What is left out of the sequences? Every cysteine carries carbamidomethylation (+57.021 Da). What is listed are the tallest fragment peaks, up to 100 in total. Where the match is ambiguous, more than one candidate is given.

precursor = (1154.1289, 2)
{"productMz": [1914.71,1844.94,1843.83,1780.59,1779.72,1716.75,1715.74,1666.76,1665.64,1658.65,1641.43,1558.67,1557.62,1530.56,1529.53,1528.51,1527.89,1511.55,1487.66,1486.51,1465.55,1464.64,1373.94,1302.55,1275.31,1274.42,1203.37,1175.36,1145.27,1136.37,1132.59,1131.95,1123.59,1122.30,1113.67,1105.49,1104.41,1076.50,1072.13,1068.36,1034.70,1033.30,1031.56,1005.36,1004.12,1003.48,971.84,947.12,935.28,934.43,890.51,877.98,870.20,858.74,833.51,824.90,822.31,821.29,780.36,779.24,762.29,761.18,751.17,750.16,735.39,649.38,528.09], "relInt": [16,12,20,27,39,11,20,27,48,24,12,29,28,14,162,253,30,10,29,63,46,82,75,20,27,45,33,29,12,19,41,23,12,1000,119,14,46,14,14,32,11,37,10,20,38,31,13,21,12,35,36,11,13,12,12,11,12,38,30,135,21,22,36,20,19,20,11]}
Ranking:
  TAELINHPEVAVVLATGGAAM(ox)VK	0.99
PTMs: oxidation on M21
Precursor mass error: +5.6 ppm
Bonds covered: 14 of 22
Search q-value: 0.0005
Organism: Trichococcus patagoniensis
Measured neutral mass: 2306.243 Da
Residues whose order the peaks leave open: T1-E3, P8-E9, G18-A19, A20-K23
Annotation: 1528.51 (y16), 1529.53 (y16 13C), 779.24 (b7), 1486.51 (b14), 1665.64 (y17), 1104.41 (b10), 1274.42 (b12), 1132.59 (y12), 1779.72 (y18), 821.29 (y9), 1033.30 (y11), 890.51 (y18++), 751.17 (a7), 934.43 (y10), 1203.37 (y13), 1003.48 (y20++), 780.36 (b7 13C), 1558.67 (b15 13C), 1487.66 (b14 13C), 1175.36 (b11), 1557.62 (b15), 1780.59 (y18 13C), 1666.76 (y17 13C), 1275.31 (b12 13C), 1658.65 (b16), 761.18 (b7-H2O), 750.16 (y8), 1843.83 (b19), 1302.55 (y14), 1715.74 (b17), 1105.49 (b10 13C), 1844.94 (b19 13C), 935.28 (y10 13C), 822.31 (y9 13C), 1716.75 (b17 13C)

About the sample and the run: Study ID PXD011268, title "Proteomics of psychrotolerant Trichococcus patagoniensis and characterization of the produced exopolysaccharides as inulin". The sample was obtained from Trichococcus patagoniensis. Cleavage enzyme: trypsin. Spectra from LTQ Orbitrap, fragmentation method CID. The fragment scans are low resolution (about ±0.5 m/z).